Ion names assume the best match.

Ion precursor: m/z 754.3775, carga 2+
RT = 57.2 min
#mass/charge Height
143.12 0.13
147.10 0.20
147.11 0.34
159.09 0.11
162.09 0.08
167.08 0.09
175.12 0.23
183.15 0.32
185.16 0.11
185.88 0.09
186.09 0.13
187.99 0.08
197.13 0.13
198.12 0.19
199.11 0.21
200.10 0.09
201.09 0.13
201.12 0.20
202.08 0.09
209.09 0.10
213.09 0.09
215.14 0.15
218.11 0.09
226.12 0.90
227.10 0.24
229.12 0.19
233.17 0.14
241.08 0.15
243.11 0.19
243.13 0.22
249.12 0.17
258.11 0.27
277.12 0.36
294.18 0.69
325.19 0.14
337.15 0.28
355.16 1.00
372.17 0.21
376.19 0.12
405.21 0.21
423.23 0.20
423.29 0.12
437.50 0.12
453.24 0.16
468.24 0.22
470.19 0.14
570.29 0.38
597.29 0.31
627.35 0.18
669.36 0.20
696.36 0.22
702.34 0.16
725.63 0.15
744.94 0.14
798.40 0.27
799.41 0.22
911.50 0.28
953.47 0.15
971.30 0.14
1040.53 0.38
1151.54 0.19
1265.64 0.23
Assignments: y(1) +K 147.11; y(2) +F 294.18; y(3) +E 423.23; y(4) +F 570.29; y(5) +V 669.36; y(6) +E 798.40; y(7) +I 911.50; y(8) +E 1040.53; y(10) +PQ 1265.64; b(3) +GGQ 243.11; y(3)-H2O 405.21; y(9)-NH3 1151.54; internal PQE-H2O 337.15; internal PQE 355.16; internal EIE 372.17; internal EVF 376.19; internal PQEI 468.24; internal PQEIE 597.29; internal PQEIEV 696.36
Best match: GGQPQEIEVFEFK [0.99]
PTMs: none
Mass error: +3.3 ppm
Backbone bonds with an ion: 9 of 12
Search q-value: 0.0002
Source protein: Isocitrate dehydrogenase [NADP] (MMYC01_201908, A0A175WCF3)
Position in protein: 219-231
Taxon: Madurella mycetomatis
Measured neutral mass: 1506.740 Da
Residues the ladder does not order: G1-Q3, P4-Q5

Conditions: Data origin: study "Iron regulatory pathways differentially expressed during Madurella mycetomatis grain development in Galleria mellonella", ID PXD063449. Source species: Madurella mycetomatis. Experimental condition: strain: MM55; material: mycelia; treatment: iron limitation; time: 7 days; medium: iron-deplete yeast nitrogen base with glucose and glutamine, pH 6.5; extract: SDS lysate, FASP tryptic digest. The proteins underwent trypsin digestion. Acquisition: HCD on Q Exactive.